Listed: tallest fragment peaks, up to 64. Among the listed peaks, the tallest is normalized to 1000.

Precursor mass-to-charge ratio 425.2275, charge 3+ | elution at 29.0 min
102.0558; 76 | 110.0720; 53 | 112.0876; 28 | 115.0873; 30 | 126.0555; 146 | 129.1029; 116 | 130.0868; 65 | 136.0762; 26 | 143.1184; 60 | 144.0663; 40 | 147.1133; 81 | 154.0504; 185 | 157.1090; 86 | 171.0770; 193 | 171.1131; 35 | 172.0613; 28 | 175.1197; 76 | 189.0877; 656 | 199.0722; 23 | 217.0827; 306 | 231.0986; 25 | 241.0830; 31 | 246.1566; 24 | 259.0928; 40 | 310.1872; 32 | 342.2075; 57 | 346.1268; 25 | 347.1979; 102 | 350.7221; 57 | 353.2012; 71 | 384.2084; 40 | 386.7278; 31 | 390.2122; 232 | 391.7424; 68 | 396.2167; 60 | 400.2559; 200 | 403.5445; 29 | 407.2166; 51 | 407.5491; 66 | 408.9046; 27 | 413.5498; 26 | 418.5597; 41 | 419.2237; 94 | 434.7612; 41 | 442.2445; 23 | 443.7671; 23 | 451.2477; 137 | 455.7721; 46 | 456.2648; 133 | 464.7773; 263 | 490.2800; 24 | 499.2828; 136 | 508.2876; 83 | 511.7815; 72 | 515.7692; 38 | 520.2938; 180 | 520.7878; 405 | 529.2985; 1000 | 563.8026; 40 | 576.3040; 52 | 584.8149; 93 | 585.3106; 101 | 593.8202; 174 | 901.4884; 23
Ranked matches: {"SEEEVAARRAR": 0.99}
Modifications: none
Chemical formula: C50H88N20O19
Theoretical neutral mass: 1272.6535 Da
Cleavages seen: 7 of 10
From protein: Lactotransferrin (LTF, P02788)
Protein positions: 353-363
Species: Homo sapiens
Order not fixed by the main ion series: A6-R9
Identified fragments: 529.2985 = y9²⁺ | 189.0877 = a2 | 520.7878 = y9-NH3²⁺ | 217.0827 = b2 | 464.7773 = y8²⁺ | 400.2559 = y7²⁺ | 520.2938 = y9-H2O²⁺ | 593.8202 = y10²⁺ | 456.2648 = y8-NH3²⁺ | 585.3106 = y10-NH3²⁺ | 419.2237 = p-H2O³⁺ | 584.8149 = y10-H2O²⁺ | 157.1090 = y1-H2O | 175.1197 = y1 | 102.0558 = immonium E | 353.2012 = y9³⁺ | 391.7424 = y7-NH3²⁺ | 143.1184 = internal VA-CO | 396.2167 = y10³⁺ | 342.2075 = y6-NH3²⁺ | 350.7221 = y6²⁺ | 455.7721 = y8-H2O²⁺ | 259.0928 = internal EE | 171.1131 = internal VA | 310.1872 = y8³⁺ | 241.0830 = internal EE-H2O | 112.0876 = immonium R-NH3 | 346.1268 = b3 | 231.0986 = internal EE-CO | 246.1566 = y2 | 199.0722 = b2-H2O

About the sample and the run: Organism: Homo sapiens. Proteomes of microdissected cells from formalin-fixed paraffin-embedded human colorectal normal mucosa, adenoma and cancer were compared. The design supports comparison of disease groups across patients, with several runs per patient sample. Sample conditions: material: colorectal tissue, microdissected cells (FFPE); clinical group: cancer. Proteins were subjected to digestion with trypsin. Fragmentation technique: HCD.